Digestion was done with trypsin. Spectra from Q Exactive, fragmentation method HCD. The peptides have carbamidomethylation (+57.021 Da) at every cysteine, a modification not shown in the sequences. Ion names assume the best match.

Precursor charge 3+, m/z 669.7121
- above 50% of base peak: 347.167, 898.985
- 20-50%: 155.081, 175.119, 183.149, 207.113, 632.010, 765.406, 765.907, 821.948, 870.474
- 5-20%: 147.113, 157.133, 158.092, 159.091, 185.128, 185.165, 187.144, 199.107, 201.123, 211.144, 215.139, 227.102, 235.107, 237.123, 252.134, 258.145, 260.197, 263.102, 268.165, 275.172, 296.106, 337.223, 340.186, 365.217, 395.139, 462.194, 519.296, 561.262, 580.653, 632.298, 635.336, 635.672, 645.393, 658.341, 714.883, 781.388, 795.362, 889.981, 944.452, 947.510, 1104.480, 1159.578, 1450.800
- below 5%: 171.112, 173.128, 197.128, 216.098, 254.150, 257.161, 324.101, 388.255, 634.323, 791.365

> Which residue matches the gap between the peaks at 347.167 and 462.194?
Difference 115.027, in line with aspartate (D) (residue mass 115.027).

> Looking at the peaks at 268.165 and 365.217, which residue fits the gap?
The gap amounts to 97.052; the matching residue is proline (P) at residue mass 97.053.

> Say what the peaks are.
175.119 [y1+ +R]; 347.167 [y3+ +GD]; 462.194 [y4+ +D]; 561.262 [y5+ +V]; 632.298 [y6+ +A]; 795.362 [y7+ +Y]; 1159.578 [y11+]; 658.341 [y12++ +R]; 714.883 [y13++ +L]; 765.406 [y14++ +T]; 821.948 [y15++ +L]; 870.474 [y16++ +P]; 580.653 [y16+++]; 898.985 [y17++ +G]; 947.510 [y18++ +P]; 632.010 [y18+++]; 211.144 [b2+ +LP]; 268.165 [b3+ +G]; 365.217 [b4+ +P]; 158.092 [y1-NH3+]; 889.981 [y17-H2O++]; 183.149 [a2+]; 337.223 [a4+]; 155.081 [internal-PG]; 171.112 [internal-AV]; 187.144 [internal-LT-CO]; 197.128 [internal-LT-H2O]; 207.113 [internal-YA-CO]; 215.139 [internal-LT]; 235.107 [internal-YA]; 252.134 [internal-PGP]; 765.907 [y14++ isotope]

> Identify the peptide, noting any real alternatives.
#1 LPGPLTLRPGPIYAVDGDR (highly likely)